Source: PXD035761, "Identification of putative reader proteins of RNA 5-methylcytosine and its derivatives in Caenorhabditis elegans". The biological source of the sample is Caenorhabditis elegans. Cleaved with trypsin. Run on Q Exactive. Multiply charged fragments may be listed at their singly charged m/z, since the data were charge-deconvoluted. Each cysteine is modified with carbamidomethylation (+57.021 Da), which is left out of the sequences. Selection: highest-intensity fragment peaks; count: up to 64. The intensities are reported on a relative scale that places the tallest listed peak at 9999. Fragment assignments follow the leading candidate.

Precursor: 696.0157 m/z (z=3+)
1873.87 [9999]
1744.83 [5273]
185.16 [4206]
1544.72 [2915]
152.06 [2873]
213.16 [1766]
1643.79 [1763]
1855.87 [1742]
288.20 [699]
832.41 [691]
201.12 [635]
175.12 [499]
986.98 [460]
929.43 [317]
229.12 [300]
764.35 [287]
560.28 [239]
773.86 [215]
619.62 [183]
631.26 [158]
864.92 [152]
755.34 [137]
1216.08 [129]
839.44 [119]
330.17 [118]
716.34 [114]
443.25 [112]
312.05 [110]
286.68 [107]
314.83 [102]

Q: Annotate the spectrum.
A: y1 = 175.12, a2 = 185.16, internal TV = 201.12, b2 = 213.16, internal VE = 229.12, y2 = 288.20, b4 = 443.25, y12-NH3++ = 764.35, y6 = 839.44, y16++ = 986.98, y12 = 1544.72, y13 = 1643.79, y14 = 1744.83, y15-H2O = 1855.87, y15 = 1873.87

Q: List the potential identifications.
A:
#1 LVETVNNNFSERHEEIR	0.99

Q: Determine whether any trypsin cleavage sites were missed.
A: n = 1; after R12.

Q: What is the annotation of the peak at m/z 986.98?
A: m/z 986.98 is labelled y16++, which refers to the last 16 residues (VETVNNNFSERHEEIR), charge 2+.

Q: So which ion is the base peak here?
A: Ion: y15. m/z: 1873.87. Corresponds to the last 15 residues (ETVNNNFSERHEEIR), charge 1+.

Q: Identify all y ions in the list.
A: y1, y2, y6, y12, y13, y14, y15 and y16.